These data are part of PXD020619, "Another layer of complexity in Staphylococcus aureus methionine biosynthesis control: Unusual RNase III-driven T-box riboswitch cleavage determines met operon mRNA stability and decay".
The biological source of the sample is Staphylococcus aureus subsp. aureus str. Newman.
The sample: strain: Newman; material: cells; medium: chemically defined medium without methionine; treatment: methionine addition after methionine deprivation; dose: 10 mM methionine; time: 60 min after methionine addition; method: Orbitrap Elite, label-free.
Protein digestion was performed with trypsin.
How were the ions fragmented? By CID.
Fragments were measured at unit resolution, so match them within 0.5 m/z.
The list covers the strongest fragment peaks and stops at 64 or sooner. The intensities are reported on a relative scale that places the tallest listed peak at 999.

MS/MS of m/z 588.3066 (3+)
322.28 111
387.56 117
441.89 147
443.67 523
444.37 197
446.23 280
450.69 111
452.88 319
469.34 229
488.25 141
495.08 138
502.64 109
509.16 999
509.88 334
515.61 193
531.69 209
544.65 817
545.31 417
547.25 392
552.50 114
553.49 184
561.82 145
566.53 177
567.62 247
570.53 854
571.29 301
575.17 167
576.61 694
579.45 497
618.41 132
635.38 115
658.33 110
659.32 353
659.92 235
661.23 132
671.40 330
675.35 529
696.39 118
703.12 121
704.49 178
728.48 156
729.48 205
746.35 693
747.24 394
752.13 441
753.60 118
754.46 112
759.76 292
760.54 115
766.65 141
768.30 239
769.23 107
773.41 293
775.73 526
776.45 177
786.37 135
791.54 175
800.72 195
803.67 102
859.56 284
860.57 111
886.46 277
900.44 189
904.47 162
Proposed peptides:
- [+57.0215]-VAGNYAASLLAQTNANK: 60%
- something unlisted: 40%
Measured neutral mass: 1761.898 Da
Fragment matches:
446.23: y(4)
547.25: y(5)
675.35: y(6)
746.35: y(7)
859.56: y(8)
768.30: y(15)²⁺
904.47: b(9)
452.88: b(9)²⁺
509.16: b(10)²⁺
544.65: b(11)²⁺
659.32: b(13)²⁺
752.13: b(15)²⁺
658.33: y(6)-NH3
886.46: b(9)-H2O
747.24: y(7) isotope
860.57: y(8) isotope